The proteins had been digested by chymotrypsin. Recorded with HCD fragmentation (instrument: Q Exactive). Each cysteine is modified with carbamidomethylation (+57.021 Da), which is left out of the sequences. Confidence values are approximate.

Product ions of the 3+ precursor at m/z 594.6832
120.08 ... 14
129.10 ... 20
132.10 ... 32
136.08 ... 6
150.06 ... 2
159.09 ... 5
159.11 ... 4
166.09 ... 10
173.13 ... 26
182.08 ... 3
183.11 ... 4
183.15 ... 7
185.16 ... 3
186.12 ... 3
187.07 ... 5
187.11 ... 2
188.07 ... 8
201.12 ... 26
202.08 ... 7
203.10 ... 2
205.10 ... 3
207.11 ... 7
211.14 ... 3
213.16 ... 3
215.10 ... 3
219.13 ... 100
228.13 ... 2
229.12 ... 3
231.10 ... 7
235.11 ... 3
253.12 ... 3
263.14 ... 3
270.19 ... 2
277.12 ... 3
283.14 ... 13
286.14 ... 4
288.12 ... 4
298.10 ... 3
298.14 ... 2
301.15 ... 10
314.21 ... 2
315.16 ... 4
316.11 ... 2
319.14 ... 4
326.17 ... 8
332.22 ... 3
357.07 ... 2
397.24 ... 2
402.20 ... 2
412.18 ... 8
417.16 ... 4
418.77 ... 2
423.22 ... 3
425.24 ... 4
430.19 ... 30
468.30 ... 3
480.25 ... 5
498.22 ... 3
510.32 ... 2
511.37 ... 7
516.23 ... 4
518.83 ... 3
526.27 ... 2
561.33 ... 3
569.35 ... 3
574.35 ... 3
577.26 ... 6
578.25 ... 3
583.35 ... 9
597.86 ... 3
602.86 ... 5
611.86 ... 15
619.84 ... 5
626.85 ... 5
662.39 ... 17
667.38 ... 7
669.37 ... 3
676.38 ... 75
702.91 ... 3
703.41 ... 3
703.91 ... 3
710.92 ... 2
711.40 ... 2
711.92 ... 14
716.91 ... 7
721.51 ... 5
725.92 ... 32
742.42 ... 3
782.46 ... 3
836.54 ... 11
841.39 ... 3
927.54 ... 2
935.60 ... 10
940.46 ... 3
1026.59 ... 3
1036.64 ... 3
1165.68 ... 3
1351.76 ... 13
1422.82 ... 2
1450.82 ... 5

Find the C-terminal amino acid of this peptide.
Leucine or isoleucine, L/I.

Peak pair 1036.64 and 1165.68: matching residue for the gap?
The step is 129.04; glutamate (E) has residue mass 129.04 and matches it.

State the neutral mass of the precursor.
1781.028 Da, the result of (m/z minus 1.00728) times 3.

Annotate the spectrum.
y1+ (132.10), y2+ (219.13), y3+ (332.22), b2+ (270.19), b4+ (511.37), b6+ (721.51), b7+ (836.54), b7++ (418.77), b8+ (935.60), b8++ (468.30), b9+ (1036.64), b9++ (518.83), b10+ (1165.68), b10++ (583.35), b11++ (611.86), b12+ (1351.76), b12++ (676.38), b13+ (1450.82), b13++ (725.92), b14++ (782.46), y2-H2O+ (201.12), y3-H2O+ (314.21), b10-H2O++ (574.35), b11-H2O++ (602.86), b12-H2O++ (667.38), b13-H2O++ (716.91), int. LP-CO (183.15), int. VI-CO (185.16), int. EG (187.07), int. DV-CO (187.11), int. TE-CO (203.10), int. LP (211.14), int. VI (213.16), int. DV (215.10), int. ID (229.12), int. TE (231.10), int. GEV (286.14), int. TEG (288.12), int. EGE-H2O (298.10), int. EGE (316.11), int. PID (326.17), int. TEGE (417.16), int. PIDV (425.24)

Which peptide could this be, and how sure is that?
IRKLPIDVTEGEVISL - firm, 99%

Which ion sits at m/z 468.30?
mz=468.30; ion=b8++; description=the first 8 residues (IRKLPIDV), charge 2+